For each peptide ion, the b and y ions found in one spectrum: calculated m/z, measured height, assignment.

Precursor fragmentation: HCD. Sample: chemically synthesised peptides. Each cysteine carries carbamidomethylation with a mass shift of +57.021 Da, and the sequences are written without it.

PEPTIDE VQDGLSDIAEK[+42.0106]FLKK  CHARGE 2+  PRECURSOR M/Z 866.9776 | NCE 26
[147.1128] 12 y1
[228.1343] 50 b2
[275.2078] 14 y2
[343.1612] 19 b3
[388.2918] 10 y3
[400.1827] 12 b4
[513.2667] 17 b5
[535.3602] 18 y4
[599.8011] 2 b11++
[600.2988] 7 b6
[610.8479] 5 y10++
[695.9006] 54 y12++
[705.4658] 17 y5
[715.3257] 15 b7
[753.4141] 65 y13++
[817.4434] 39 y14++
[828.4098] 7 b8
[834.5084] 21 y6
[899.4469] 5 b9
[905.5455] 51 y7
[1018.6295] 33 y8
[1028.4895] 6 b10
[1133.6565] 35 y9
[1198.5950] 7 b11
[1220.6885] 100 y10
[1333.7726] 12 y11
[1345.6635] 6 b12
[1390.7941] 25 y12
[1458.7474] 8 b13
[1505.8210] 79 y13
[1586.8424] 2 b14

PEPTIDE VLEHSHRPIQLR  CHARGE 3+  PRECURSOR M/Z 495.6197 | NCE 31
[175.1190] 8 y1
[213.1598] 10 b2
[391.7534] 3 y6++
[430.2303] 3 b7++
[460.2829] 10 y7++
[479.2613] 2 b4
[503.7989] 31 y8++
[566.2933] 1 b5
[572.3283] 53 y9++
[626.3984] 11 y5
[636.8496] 100 y10++
[693.3917] 47 y11++

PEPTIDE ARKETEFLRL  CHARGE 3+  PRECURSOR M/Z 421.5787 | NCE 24
[132.1019] 13 y1
[228.1455] 4 b2
[243.1452] 10 b4++
[274.6814] 11 y4++
[288.2030] 11 y2
[293.6690] 13 b5++
[356.2405] 7 b3
[358.1903] 26 b6++
[389.7265] 5 y6++
[401.2871] 45 y3
[431.7245] 12 b7++
[485.2831] 12 b4
[548.3555] 100 y4
[586.3307] 6 b5
[677.3981] 27 y5
[715.3734] 10 b6
[778.4457] 10 y6

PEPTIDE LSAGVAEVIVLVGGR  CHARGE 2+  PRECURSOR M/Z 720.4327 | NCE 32
[175.1190] 3 y1
[201.1234] 9 b2
[232.1404] 2 y2
[272.1605] 2 b3
[289.1619] 20 y3
[329.1819] 16 b4
[388.2303] 15 y4
[428.2504] 7 b5
[471.2926] 3 y9++
[499.2875] 4 b6
[501.3144] 20 y5
[600.3828] 27 y6
[628.3301] 4 b7
[713.4669] 48 y7
[727.3985] 5 b8
[812.5353] 36 y8
[840.4825] 1 b9
[939.5510] 1 b10
[941.5778] 44 y9
[1012.6149] 100 y10
[1111.6833] 10 y11
[1168.7048] 18 y12
[1239.7419] 8 y13
[1326.7739] 4 y14